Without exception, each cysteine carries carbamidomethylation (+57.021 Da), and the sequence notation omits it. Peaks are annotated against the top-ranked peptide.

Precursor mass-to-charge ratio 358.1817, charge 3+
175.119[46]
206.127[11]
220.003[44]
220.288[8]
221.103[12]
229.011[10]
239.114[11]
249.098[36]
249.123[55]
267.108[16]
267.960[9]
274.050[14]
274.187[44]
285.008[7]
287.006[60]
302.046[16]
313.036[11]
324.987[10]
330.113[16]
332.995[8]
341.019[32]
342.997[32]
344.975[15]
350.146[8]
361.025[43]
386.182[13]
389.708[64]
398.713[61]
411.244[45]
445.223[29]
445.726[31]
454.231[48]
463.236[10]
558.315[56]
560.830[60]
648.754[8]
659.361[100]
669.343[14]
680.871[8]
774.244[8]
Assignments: 175.119: y1, 206.127: y3++, 221.103: int(HT-H2O), 239.114: int(HT), 249.098: int(EH-H2O), 249.123: a2, 267.108: int(EH), 274.187: y2, 386.182: a3, 389.708: y6-H2O++, 398.713: y6++, 411.244: y3, 454.231: y7-H2O++, 463.236: y7++, 558.315: y4, 659.361: y5
Proposed peptide: FEHTFHVR (prob. 0.99)
Modified residues: none | Monoisotopic mass: 1071.5250 Da | Explained intensity: 56% | Protein match: Glycine--tRNA ligase (GARS1, P41250) | Residues: 589-596 | Protein's organism: Homo sapiens | Order not fixed by the main ion series: none

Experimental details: The sample under study is from Homo sapiens. Sample conditions: strain: NB4; material: cells; medium: RPMI-1640; method: label-free nanoLC-MS/MS, Q Exactive, Top10 HCD. Fragmentation | HCD.